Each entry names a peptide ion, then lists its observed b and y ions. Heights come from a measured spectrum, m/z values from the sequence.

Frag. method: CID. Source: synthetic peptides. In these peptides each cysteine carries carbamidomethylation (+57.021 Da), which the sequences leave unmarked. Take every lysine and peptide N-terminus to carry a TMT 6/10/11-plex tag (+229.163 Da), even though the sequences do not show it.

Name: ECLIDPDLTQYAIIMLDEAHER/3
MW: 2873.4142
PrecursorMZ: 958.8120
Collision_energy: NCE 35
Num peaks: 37
304.162 4 y(2)
359.213 4 b(1)
441.220 8 y(3)
500.729 4 y(8)²⁺
512.258 6 y(4)
519.243 8 b(2)
557.271 8 y(9)²⁺
613.814 2 y(10)²⁺
632.328 10 b(3)
641.300 22 y(5)
649.332 4 y(11)²⁺
730.864 8 y(12)²⁺
745.412 38 b(4)
756.327 36 y(6)
794.893 12 y(13)²⁺
845.417 16 y(14)²⁺
860.439 100 b(5)
869.411 68 y(7)
901.959 18 y(15)²⁺
1000.452 72 y(8)
1007.999 40 y(17)²⁺
1065.512 10 y(18)²⁺
1072.518 14 b(7)
1113.536 68 y(9)
1122.054 12 y(19)²⁺
1178.596 18 y(20)²⁺
1185.602 20 b(8)
1226.620 44 y(10)
1286.650 30 b(9)
1297.657 22 y(11)
1350.659 22 b(21)²⁺
1414.708 10 b(10)
1460.720 22 y(12)
1588.779 4 y(13)
1648.809 4 b(12)
1689.827 2 y(14)
1761.893 10 b(13)

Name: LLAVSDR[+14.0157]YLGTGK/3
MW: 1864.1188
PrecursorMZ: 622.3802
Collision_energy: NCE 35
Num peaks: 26
188.642 1 y(1)²⁺
343.254 17 b(1)
376.276 3 y(1)
433.297 11 y(2)
434.260 3 y(6)²⁺
456.338 13 b(2)
499.813 13 b(7)²⁺
519.319 100 y(7)²⁺
527.375 18 b(3)
534.345 9 y(3)
576.832 4 y(8)²⁺
581.345 3 b(8)²⁺
591.366 40 y(4)
626.444 10 b(4)
637.887 4 b(9)²⁺
666.398 2 b(10)²⁺
669.883 13 y(10)²⁺
704.450 17 y(5)
705.401 37 y(11)²⁺
713.476 6 b(5)
716.922 3 b(11)²⁺
745.432 2 b(12)²⁺
761.943 37 y(12)²⁺
828.503 38 b(6)
867.514 14 y(6)
1274.767 1 b(9)

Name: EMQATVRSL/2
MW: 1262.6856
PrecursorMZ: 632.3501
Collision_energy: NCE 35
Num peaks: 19
219.134 1 y(2)
288.179 1 y(5)²⁺
359.213 13 b(1)
375.235 2 y(3)
387.727 2 y(7)²⁺
453.247 1 y(8)²⁺
474.303 7 y(4)
490.253 10 b(2)
523.287 37 b(7)²⁺
566.803 64 b(8)²⁺
575.351 100 y(5)
618.312 49 b(3)
646.388 5 y(6)
689.349 11 b(4)
774.447 10 y(7)
790.397 13 b(5)
889.465 8 b(6)
905.487 16 y(8)
1045.566 1 b(7)

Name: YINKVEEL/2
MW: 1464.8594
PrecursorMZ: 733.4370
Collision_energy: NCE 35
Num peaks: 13
393.234 16 b(1)
489.255 22 y(4)
506.318 9 b(2)
538.847 29 b(5)²⁺
603.368 88 b(6)²⁺
620.361 6 b(3)
667.890 100 b(7)²⁺
846.513 7 y(5)
960.556 20 y(6)
977.618 2 b(4)
1073.640 21 y(7)
1076.687 2 b(5)
1205.729 1 b(6)

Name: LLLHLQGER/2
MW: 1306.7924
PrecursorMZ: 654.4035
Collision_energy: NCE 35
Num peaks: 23
301.666 3 y(5)²⁺
304.162 3 y(2)
343.254 71 b(1)
353.744 22 b(4)²⁺
361.183 9 y(3)
370.196 4 y(6)²⁺
410.286 12 b(5)²⁺
456.338 69 b(2)
474.316 30 b(6)²⁺
483.280 5 y(8)²⁺
489.242 24 y(4)
502.826 10 b(7)²⁺
567.348 46 b(8)²⁺
569.422 86 b(3)
602.326 34 y(5)
706.481 44 b(4)
739.385 82 y(6)
819.565 35 b(5)
852.469 79 y(7)
947.624 21 b(6)
965.553 100 y(8)
1004.645 6 b(7)
1133.688 57 b(8)

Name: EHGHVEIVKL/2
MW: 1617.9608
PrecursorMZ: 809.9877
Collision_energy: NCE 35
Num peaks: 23
359.213 32 b(1)
459.735 5 b(6)²⁺
489.360 42 y(2)
496.272 26 b(2)
516.277 5 b(7)²⁺
533.845 8 y(7)²⁺
553.293 22 b(3)
562.355 2 y(8)²⁺
565.811 3 b(8)²⁺
588.428 37 y(3)
630.885 30 y(9)²⁺
690.352 40 b(4)
701.512 44 y(4)
744.440 100 b(9)²⁺
789.421 42 b(5)
830.555 57 y(5)
918.463 42 b(6)
929.623 48 y(6)
1031.547 29 b(7)
1066.682 31 y(7)
1123.704 46 y(8)
1130.616 36 b(8)
1260.763 35 y(9)